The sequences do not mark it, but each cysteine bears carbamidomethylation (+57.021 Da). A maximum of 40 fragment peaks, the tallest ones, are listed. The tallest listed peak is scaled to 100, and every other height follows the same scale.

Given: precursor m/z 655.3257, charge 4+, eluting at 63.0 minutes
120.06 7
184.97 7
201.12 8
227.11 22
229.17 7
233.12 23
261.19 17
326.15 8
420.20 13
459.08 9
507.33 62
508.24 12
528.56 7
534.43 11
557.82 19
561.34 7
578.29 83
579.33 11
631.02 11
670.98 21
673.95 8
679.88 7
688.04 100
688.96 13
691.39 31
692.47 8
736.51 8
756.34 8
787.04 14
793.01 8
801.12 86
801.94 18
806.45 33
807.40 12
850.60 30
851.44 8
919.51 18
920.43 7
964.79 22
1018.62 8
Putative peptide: IFAGTEHPHAAQNPEVLDIASMNR (99%)
Chemical formula: C113H176N34O36S
Precursor error: +1.1 ppm
Intensity explained: 83%
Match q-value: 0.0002
Protein match: 50S ribosomal protein L13 (rplM, A0ABU5LQK4)
Precursor neutral mass: 2617.274 Da
Residues whose order the peaks leave open: I1-F2, A3-H7, P8-Q12, M22-R24
Fragment ions: 120.06 -> imm(F); 233.12 -> a2; 261.19 -> b2; 420.20 -> y3; 459.08 -> b13^3; 507.33 -> y4; 508.24 -> y4 iso1; 534.43 -> b15^3; 561.34 -> y5-NH3; 578.29 -> y5; 579.33 -> y5 iso1; 631.02 -> b12^2; 670.98 -> y12-H2O^2; 679.88 -> y12^2; 688.04 -> b13^2; 691.39 -> y6; 692.47 -> y6 iso1; 736.51 -> b14^2; 756.34 -> b7; 787.04 -> y22^3; 801.12 -> b15^2; 806.45 -> y7; 807.40 -> y7 iso1; 850.60 -> b16^2; 919.51 -> y8; 920.43 -> y8 iso1; 964.79 -> b18^2; 1018.62 -> y9

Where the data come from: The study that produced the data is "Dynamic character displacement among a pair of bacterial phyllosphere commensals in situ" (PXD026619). The study covers Rhizobium sp. Leaf68 and Sphingomonas sp. Leaf257. Enzyme used for proteolysis: trypsin. These are HCD spectra acquired on Orbitrap Fusion. Fragment tolerance: 0.5 m/z.